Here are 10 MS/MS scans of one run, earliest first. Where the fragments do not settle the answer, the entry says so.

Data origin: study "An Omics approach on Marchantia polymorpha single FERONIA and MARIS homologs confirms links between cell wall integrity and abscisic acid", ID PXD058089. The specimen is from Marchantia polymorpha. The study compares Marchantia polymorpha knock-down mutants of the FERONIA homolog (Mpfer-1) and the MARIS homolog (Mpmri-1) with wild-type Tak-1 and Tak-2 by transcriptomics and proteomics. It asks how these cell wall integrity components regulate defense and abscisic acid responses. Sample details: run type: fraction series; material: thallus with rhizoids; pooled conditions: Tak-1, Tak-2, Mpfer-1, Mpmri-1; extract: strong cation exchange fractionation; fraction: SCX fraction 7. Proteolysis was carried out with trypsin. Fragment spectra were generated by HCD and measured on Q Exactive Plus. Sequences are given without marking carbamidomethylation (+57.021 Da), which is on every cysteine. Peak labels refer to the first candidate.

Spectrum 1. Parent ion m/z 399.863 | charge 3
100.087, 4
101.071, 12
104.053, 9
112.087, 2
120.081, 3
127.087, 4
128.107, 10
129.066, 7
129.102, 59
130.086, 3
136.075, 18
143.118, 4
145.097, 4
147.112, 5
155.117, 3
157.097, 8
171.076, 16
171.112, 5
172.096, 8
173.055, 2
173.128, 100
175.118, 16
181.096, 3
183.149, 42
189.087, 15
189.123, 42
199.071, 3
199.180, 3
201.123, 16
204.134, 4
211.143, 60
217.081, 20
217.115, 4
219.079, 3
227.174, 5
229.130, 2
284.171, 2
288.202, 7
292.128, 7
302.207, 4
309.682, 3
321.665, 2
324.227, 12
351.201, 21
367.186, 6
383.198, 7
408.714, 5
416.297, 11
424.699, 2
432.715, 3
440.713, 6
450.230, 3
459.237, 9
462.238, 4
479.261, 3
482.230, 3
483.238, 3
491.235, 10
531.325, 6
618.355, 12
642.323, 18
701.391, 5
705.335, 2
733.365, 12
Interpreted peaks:
mz,ion
175.118,y1
288.202,y2
416.297,y3
531.325,y4
618.355,y5
309.682,y5^2+
201.123,b2
173.128,a2
104.053,imm(M)
112.087,imm(R-NH3)
Putative peptide: TVTDM[+31.9898]SDKLR (prob. 65%)
Neutral mass: 1196.567 Da

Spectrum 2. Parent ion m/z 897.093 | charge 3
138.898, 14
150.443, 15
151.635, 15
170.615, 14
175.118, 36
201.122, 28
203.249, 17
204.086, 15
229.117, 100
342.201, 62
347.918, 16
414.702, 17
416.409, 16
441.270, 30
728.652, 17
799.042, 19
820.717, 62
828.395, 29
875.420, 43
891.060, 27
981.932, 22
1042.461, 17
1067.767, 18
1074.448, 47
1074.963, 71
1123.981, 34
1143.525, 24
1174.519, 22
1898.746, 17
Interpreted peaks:
mz,ion
175.118,y1
828.395,y7
414.702,y7^2+
1143.525,y10
1074.448,y19^2+
1123.981,y20^2+
229.117,b2
342.201,b3
441.270,b4
1042.461,y19-CH4SO^2+
201.122,a2
Putative peptide: VEIVVGEDKENANM[+15.9949]SIDHSGDEKR as its M+2 isotope (prob. 90%)
Elemental formula: C109H179N33O44S | Calculated monoisotopic mass: 2686.2504 Da | Neutral mass: 2688.257 Da (M+2 peak) | Residues whose order the peaks leave open: V1-E2, G6-M14, S15-D17, H18-K23

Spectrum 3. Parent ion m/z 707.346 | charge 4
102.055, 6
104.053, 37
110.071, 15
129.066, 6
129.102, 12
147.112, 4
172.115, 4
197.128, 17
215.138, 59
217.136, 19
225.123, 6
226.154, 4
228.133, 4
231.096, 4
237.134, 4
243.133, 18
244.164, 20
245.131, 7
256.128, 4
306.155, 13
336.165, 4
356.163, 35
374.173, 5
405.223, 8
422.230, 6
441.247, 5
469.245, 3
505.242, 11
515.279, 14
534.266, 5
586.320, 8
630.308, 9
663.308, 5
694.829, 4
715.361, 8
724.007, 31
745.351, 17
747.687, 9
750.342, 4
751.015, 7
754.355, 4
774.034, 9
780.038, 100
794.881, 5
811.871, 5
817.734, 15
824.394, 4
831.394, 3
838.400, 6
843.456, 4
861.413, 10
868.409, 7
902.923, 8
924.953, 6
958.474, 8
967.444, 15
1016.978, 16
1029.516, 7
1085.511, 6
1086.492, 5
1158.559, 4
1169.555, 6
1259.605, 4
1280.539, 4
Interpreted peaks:
mz,ion
147.112,y1
244.164,y2
515.279,y5
586.320,y6
715.361,y7
843.456,y8
422.230,y8^2+
958.474,y9
1029.516,y10
1158.559,y11
1259.605,y12
630.308,y12^2+
694.829,y13^2+
745.351,y14^2+
794.881,y15^2+
838.400,y16^2+
902.923,y17^2+
967.444,y18^2+
1016.978,y19^2+
1085.511,y20^2+
724.007,y20^3+
747.687,y21^3+
1169.555,y22^2+
780.038,y22^3+
817.734,y23^3+
861.413,y24^3+
243.133,b2
374.173,b3
129.102,y1-H2O
226.154,y2-H2O
225.123,b2-H2O
356.163,b3-H2O
469.245,b4-H2O
102.055,a1
215.138,a2
217.136,internal-IM-CO
231.096,internal-TE
237.134,internal-HV
245.131,internal-IM
256.128,internal-APS
306.155,internal-PAH
405.223,internal-PAHV
534.266,internal-PAHVE
663.308,internal-PAHVEE
104.053,imm(M)
110.071,imm(H)
Putative peptide: EIMLPAHVEESVTETEADKEAPSSPK as its M+2 isotope (prob. 99%)
Elemental formula: C120H194N30O46S | Calculated monoisotopic mass: 2823.3484 Da | Source protein: Uncharacterized protein (AXG93_2381s1380, A0A176VQ56) | Location: 2770-2795 | Species: Marchantia polymorpha | Neutral mass: 2825.355 Da (M+2 peak) | Residues whose order the peaks leave open: E1-I2, P22-S24

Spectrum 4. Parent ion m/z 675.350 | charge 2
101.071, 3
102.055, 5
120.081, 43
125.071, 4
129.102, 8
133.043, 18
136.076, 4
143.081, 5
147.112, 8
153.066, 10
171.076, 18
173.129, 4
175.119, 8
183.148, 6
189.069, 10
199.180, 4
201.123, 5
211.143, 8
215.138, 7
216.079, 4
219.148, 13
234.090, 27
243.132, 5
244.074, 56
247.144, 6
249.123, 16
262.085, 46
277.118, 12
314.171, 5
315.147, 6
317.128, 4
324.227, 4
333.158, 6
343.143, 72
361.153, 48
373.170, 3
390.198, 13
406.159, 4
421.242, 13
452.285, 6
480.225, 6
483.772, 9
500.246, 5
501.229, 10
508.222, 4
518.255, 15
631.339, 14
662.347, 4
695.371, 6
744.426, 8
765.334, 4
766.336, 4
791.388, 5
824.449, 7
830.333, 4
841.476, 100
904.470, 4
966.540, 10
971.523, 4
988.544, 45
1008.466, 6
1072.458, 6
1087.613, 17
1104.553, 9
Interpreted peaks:
mz,ion
147.112,y1
390.198,y3
518.255,y4
631.339,y5
744.426,y6
841.476,y7
421.242,y7^2+
988.544,y8
1087.613,y9
262.085,b2
361.153,b3
508.222,b4
129.102,y1-H2O
373.170,y3-NH3
500.246,y4-H2O
501.229,y4-NH3
824.449,y7-NH3
971.523,y8-NH3
244.074,b2-H2O
343.143,b3-H2O
133.043,a1
234.090,a2
333.158,a3
480.225,a4
173.129,internal-TV-CO
183.148,internal-PL-CO
201.123,internal-TV
211.143,internal-PL
219.148,internal-VF-CO
247.144,internal-VF
324.227,internal-PLI
452.285,internal-PLIQ
695.371,internal-PLIQNE
101.071,imm(Q)
102.055,imm(E)
120.081,imm(F)
Putative peptide: CTVFPLIQNEK as its M+1 isotope (prob. 99%)
Elemental formula: C60H97N15O18S | Calculated monoisotopic mass: 1347.6857 Da | Source protein: glycine--tRNA ligase (AXG93_2852s1130, A0A176WKK4) | Location: 582-592 | Species: Marchantia polymorpha | Neutral mass: 1348.685 Da (M+1 peak) | Residues whose order the peaks leave open: C1-T2, N9-E10

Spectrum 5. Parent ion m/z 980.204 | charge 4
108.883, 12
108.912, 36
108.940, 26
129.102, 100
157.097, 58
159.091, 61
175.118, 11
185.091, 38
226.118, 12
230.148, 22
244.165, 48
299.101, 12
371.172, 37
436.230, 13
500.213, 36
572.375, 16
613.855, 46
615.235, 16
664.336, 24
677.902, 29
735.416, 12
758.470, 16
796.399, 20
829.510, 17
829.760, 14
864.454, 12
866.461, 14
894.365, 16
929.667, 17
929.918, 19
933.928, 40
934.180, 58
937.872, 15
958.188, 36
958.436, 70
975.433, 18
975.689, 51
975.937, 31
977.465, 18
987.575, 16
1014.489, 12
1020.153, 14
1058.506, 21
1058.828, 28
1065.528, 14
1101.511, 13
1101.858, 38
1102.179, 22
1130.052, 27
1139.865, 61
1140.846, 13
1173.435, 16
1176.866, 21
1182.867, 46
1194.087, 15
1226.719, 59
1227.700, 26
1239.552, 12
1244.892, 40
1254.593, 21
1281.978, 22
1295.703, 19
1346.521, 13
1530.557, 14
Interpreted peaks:
mz,ion
244.165,y2
572.375,y5
758.470,y7
829.510,y8
987.575,y10
1226.719,y13
613.855,y13^2+
677.902,y14^2+
735.416,y15^2+
864.454,y17^2+
1065.528,y20^2+
1130.052,y21^2+
1194.087,y22^2+
796.399,y22^3+
977.465,y27^3+
1020.153,y28^3+
1058.506,y29^3+
1101.511,y30^3+
1139.865,y31^3+
1182.867,y32^3+
1244.892,y33^3+
933.928,y33^4+
958.188,y34^4+
185.091,b2
371.172,b3
500.213,b4
615.235,b5
1173.435,b10
1530.557,b13
894.365,b15^2+
937.872,b16^2+
1281.978,b21^2+
129.102,y1-H2O
157.097,a2
975.433,p-H2O^4+
975.689,p-NH3^4+
230.148,internal-TK
159.091,imm(W)
934.180,y33^4+ isotope
958.436,y34^4+ isotope
975.937,p-NH3^4+ isotope
Putative peptide: SPWEDEDQGEEEVKESWEEEDKPAASAASVVTKPK as its M+1 isotope (prob. 99%)
Elemental formula: C168H254N42O66 | Calculated monoisotopic mass: 3915.7810 Da | Source protein: Eukaryotic translation initiation factor 3 subunit J (Mp_6g18380, A0AAF6BTD3) | Location: 23-57 | Species: Marchantia polymorpha | Neutral mass: 3916.787 Da (M+1 peak) | Residues whose order the peaks leave open: G9-E10, E11-V13, W17-E18, P23-A25, S26-A27, S29-V30, V31-K33, P34-K35

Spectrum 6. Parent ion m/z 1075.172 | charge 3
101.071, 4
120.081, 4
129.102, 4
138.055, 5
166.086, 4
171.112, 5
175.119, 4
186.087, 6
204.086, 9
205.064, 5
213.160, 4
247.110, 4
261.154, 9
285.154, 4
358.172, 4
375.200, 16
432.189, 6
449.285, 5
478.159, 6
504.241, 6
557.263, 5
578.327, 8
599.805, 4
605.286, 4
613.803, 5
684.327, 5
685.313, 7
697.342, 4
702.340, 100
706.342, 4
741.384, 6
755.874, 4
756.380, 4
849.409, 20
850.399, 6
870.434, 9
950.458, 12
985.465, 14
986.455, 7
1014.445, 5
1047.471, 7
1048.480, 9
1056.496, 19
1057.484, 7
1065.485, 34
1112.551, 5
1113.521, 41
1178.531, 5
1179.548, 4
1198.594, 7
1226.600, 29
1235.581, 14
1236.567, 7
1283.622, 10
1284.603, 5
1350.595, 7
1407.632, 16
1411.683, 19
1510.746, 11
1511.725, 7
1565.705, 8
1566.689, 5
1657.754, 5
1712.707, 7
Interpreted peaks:
mz,ion
261.154,y3
375.200,y4
504.241,y5
605.286,y6
702.340,y7
849.409,y8
950.458,y9
1065.485,y10
1235.581,y12
1350.595,y13
1407.632,y14
1565.705,y16
213.160,b2
449.285,b4
578.327,b5
741.384,b6
870.434,b7
985.465,b8
1056.496,b9
1113.521,b10
557.263,b10^2+
1226.600,b11
613.803,b11^2+
1283.622,b12
1411.683,b13
706.342,b13^2+
1510.746,b14
755.874,b14^2+
129.102,y1-H2O
358.172,y4-NH3
684.327,y7-H2O
685.313,y7-NH3
1047.471,y10-H2O
697.342,b13-H2O^2+
1014.445,b20-NH3^2+
1178.531,b23-H2O^2+
171.112,internal-GI
186.087,internal-GQ
205.064,internal-M[+15.9949]G
247.110,internal-VM[+15.9949]
285.154,internal-GQV
432.189,internal-GQVM[+15.9949]
101.071,imm(Q)
120.081,imm(F)
756.380,b14^2+ isotope
1048.480,y10-H2O isotope
Putative peptide: VLVHEYEDAGIGQVM[+15.9949]GTGDGIDTFPTENGGK as its M+1 isotope (prob. 99%)
Elemental formula: C138H212N36O51S | Calculated monoisotopic mass: 3221.4823 Da | Neutral mass: 3222.494 Da (M+1 peak) | Residues whose order the peaks leave open: V1-L2, V3-H4, G16-T17, G20-I21, G29-K31

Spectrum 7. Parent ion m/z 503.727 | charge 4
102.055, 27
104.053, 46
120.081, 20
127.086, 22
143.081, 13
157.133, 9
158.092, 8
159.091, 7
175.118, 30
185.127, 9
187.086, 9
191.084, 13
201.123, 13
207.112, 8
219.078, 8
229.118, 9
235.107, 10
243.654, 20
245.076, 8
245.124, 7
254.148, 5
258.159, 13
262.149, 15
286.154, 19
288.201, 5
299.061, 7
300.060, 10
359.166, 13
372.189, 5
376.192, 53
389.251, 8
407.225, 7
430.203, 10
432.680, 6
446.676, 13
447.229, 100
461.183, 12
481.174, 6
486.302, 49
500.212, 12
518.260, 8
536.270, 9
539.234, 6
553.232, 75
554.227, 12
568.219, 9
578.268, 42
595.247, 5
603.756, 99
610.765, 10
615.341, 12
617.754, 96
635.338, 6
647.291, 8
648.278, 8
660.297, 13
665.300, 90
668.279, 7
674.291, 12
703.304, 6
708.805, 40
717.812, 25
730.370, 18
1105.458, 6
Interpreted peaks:
mz,ion
175.118,y1
262.149,y2
376.192,y3
447.229,y4
578.268,y5
665.300,y6
286.154,b2
1105.458,b9
158.092,y1-NH3
245.124,y2-NH3
359.166,y3-NH3
430.203,y4-NH3
647.291,y6-H2O
648.278,y6-NH3
258.159,a2
102.055,imm(E)
104.053,imm(M)
159.091,imm(W)
Putative peptide: VWLDPNEVNEISMANSR + a calcium ion in place of two protons (+37.947 Da) (site open) (prob. 90%)
Source protein: Ribosomal protein L19 (AXG93_1062s1260, A0A176W4P0) | Location: 22-38 | Species: Marchantia polymorpha | Neutral mass: 2010.879 Da

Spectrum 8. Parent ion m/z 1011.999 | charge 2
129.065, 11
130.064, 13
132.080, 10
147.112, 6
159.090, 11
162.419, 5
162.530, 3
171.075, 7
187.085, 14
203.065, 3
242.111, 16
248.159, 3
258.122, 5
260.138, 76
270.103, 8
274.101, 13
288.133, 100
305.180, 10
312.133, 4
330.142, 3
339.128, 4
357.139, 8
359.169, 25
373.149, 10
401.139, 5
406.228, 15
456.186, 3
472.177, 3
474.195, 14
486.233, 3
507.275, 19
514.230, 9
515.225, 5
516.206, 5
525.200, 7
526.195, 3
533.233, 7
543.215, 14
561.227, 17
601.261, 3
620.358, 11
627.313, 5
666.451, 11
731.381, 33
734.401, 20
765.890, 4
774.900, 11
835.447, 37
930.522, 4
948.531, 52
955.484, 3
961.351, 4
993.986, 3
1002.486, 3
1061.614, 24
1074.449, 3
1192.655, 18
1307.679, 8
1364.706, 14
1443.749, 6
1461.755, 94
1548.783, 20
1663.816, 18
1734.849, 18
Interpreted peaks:
mz,ion
147.112,y1
248.159,y2
305.180,y3
406.228,y4
507.275,y5
620.358,y6
734.401,y7
835.447,y8
948.531,y9
1061.614,y10
1192.655,y11
1307.679,y12
1364.706,y13
1461.755,y14
731.381,y14^2+
1548.783,y15
774.900,y15^2+
1663.816,y16
1734.849,y17
288.133,b2
359.169,b3
474.195,b4
561.227,b5
1074.449,b10
930.522,y9-H2O
1443.749,y14-H2O
765.890,y15-H2O^2+
456.186,b4-H2O
543.215,b5-H2O
260.138,a2
533.233,a5
1002.486,p-H2O^2+
203.065,internal-DS
242.111,internal-SPG
258.122,internal-WA
274.101,internal-ADS
357.139,internal-DSPG
373.149,internal-WAD
514.230,internal-PGDMI
627.313,internal-PGDMIL
159.090,imm(W)
Putative peptide: TWADSPGDMILTNLTTGTK as its M+1 isotope (prob. 99%)
Elemental formula: C87H140N22O31S | Calculated monoisotopic mass: 2020.9776 Da | Neutral mass: 2021.983 Da (M+1 peak) | Residues whose order the peaks leave open: T1-W2

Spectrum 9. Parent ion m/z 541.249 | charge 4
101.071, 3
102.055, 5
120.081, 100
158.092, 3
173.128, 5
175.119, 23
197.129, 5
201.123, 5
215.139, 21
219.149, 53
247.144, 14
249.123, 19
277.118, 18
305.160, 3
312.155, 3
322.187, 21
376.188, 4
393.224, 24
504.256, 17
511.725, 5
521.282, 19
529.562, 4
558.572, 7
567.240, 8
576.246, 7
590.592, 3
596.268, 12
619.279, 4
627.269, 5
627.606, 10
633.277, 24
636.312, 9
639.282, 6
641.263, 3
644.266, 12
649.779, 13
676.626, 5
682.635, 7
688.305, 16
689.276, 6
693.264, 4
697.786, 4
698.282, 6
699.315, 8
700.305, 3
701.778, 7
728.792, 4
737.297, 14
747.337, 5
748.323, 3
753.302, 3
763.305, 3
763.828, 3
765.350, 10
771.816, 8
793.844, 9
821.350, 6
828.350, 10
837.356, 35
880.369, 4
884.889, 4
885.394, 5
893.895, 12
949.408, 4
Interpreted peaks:
mz,ion
175.119,y1
322.187,y2
393.224,y3
521.282,y4
636.312,y5
765.350,y6
880.369,y7
701.778,y11^2+
737.297,y12^2+
793.844,y13^2+
837.356,y14^2+
893.895,y15^2+
247.144,b2
376.188,b3
158.092,y1-NH3
305.160,y2-NH3
504.256,y4-NH3
619.279,y5-NH3
747.337,y6-H2O
748.323,y6-NH3
693.264,y11-NH3^2+
728.792,y12-NH3^2+
828.350,y14-H2O^2+
884.889,y15-H2O^2+
885.394,y15-NH3^2+
949.408,y16-H2O^2+
219.149,a2
173.128,internal-IS-CO
201.123,internal-IS
249.123,internal-FE-CO
277.118,internal-FE
101.071,imm(Q)
102.055,imm(E)
120.081,imm(F)
Putative peptide: VFEISLADLQQDEDQAFR, carrying a calcium ion in place of two protons (+37.947 Da) at an undetermined site (prob. 90%)
Neutral mass: 2160.967 Da

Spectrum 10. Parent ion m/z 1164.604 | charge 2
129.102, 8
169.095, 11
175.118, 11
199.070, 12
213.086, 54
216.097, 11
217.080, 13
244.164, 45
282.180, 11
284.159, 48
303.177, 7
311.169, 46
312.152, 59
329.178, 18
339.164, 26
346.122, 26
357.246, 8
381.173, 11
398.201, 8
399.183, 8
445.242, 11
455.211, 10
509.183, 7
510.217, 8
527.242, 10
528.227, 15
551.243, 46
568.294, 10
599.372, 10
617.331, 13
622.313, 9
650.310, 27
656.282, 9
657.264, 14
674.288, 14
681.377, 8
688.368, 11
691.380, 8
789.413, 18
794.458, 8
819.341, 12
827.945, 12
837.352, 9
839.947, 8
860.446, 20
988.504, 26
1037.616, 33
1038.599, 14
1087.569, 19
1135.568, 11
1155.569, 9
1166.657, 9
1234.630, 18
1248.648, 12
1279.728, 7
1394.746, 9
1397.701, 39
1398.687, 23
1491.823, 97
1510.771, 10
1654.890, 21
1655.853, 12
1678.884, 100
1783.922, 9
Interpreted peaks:
mz,ion
244.164,y2
357.246,y3
599.372,y5
1037.616,y9
1166.657,y10
1279.728,y11
1491.823,y13
1654.890,y14
827.945,y14^2+
1783.922,y15
216.097,b2
329.178,b3
674.288,b6
837.352,b7
129.102,y1-H2O
199.070,b2-NH3
311.169,b3-H2O
312.152,b3-NH3
398.201,b4-H2O
399.183,b4-NH3
527.242,b5-H2O
528.227,b5-NH3
656.282,b6-H2O
657.264,b6-NH3
819.341,b7-H2O
1155.569,p-H2O^2+
213.086,internal-PD
217.080,internal-SE
346.122,internal-SEE
455.211,internal-PDLE
509.183,internal-SEEY
568.294,internal-PILDE
681.377,internal-PILDEL
Putative peptide: QSISEEYPDLEPILDELLPK (prob. 90%)
Elemental formula: C105H166N22O37 | Calculated monoisotopic mass: 2327.1784 Da | Neutral mass: 2327.193 Da | Residues whose order the peaks leave open: Q1-S2, S4-E5, P8-D9, P12-D15, E16-L17, P19-K20